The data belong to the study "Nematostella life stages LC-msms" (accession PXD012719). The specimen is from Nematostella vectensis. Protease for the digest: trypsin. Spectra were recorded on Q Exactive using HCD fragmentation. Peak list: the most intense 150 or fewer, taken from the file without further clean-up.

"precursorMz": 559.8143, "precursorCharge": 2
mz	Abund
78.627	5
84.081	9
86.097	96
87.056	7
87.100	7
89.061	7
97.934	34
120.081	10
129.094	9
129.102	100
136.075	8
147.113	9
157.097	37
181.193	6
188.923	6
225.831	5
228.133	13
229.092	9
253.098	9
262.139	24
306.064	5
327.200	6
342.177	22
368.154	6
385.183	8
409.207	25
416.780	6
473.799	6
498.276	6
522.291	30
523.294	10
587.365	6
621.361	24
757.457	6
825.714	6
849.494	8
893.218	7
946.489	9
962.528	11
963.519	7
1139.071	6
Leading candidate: (+43.01)-LNNLVLFDK
P(correct): 0.85
Chemical formula: C51H83N13O15
Calculated monoisotopic mass: 1117.6132 Da
Protein match: 40S ribosomal protein S25 (NEMVEDRAFT_v1g190935, A7SKY1)
Protein positions: 42-50
Species: Nematostella vectensis
Observed mass: 1117.614 Da
Residues the ladder does not order: none
Peaks accounted for:
129.10  a1
86.10  imm. L/I
157.10  b1
522.29  y4
409.21  y3
621.36  y5
262.14  y2
342.18  NNL internal
228.13  NL internal
962.53  y8
120.08  imm. F
523.29  y4 M+1
147.11  y1
84.08  imm. K-NH3
229.09  NN internal
385.18  b3
87.10  imm. L/I M+1
87.06  imm. N
368.15  b3-NH3
327.20  NLV internal